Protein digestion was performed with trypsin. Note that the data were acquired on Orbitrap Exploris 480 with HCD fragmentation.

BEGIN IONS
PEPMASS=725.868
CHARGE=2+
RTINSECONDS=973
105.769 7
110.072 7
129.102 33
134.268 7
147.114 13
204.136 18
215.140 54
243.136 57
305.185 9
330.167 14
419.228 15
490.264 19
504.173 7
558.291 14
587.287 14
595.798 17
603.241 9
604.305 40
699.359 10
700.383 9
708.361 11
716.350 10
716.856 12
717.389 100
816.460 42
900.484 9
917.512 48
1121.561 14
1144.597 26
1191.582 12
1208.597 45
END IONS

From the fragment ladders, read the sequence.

Precursor m/z 725.868 at 2+ works out to 1449.721 Da neutral mass.

From a start of water plus a proton (19.018), the y ions read from the C-terminal end:
y1 147.114: +128.096 = K
y2 204.136: +57.022 = G
y3 305.185: +101.049 = T
y4 419.228: +114.043 = N
y5 490.264: +71.036 = A
y6 604.305: +114.041 = N
y7 717.389: +113.084 = L/I
y8 816.460: +99.071 = V
y9 917.512: +101.052 = T
y11 1121.561: +204.049 = a gap (could be C + T, or G + M(+15.99), in either order)
y12 1208.597: +87.036 = S
Whole peptide (MH+) minus the last y ion: 242.13 = a gap (could be E + L/I, or K + N, in either order)

The b-ion series, read from the N-terminus, with a start of 1.007 (one proton):
b2 243.136: +242.129 = a gap (could be E + L/I, or K + N, in either order)
b3 330.167: +87.031 = S

Together the steps give [gap 242.129]S[gap 204.049]TVLNANTGK, with each open stretch written as its mass. L stands for leucine or isoleucine, which have the same mass.

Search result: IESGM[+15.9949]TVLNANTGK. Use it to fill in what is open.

IE accounts for the 242.129 gap (calc. 242.127).
GM[+15.9949] accounts for the 204.049 gap (calc. 204.057).
The peptide's calculated mass is 1449.713 Da.

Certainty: 99%
Peaks accounted for: {"147.11": "y1+", "204.14": "y2+", "305.19": "y3+", "419.23": "y4+", "490.26": "y5+", "604.31": "y6+", "717.39": "y7+", "816.46": "y8+", "917.51": "y9+", "1121.56": "y11+", "1208.60": "y12+", "243.14": "b2+", "330.17": "b3+", "129.10": "y1-H2O+", "587.29": "y6-NH3+", "900.48": "y9-NH3+", "1144.60": "y12-CH4SO+", "1191.58": "y12-NH3+", "595.80": "y12-H2O++", "215.14": "a2+", "716.86": "prec-H2O++"}